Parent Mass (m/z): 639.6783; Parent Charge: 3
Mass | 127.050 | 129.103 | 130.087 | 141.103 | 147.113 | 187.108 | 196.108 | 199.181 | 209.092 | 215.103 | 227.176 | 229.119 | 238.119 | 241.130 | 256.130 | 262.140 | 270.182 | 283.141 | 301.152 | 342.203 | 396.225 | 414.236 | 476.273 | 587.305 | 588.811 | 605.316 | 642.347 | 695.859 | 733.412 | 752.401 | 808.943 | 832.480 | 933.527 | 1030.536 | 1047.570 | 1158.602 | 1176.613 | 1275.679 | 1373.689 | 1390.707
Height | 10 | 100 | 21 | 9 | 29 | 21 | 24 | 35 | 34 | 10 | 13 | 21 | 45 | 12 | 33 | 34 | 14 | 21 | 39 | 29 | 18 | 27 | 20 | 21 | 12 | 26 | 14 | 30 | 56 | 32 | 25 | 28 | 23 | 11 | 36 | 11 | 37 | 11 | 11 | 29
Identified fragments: no assignments
Proposed sequence: none found

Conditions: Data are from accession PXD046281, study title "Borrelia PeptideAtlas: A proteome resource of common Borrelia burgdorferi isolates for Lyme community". The material is from Borreliella burgdorferi.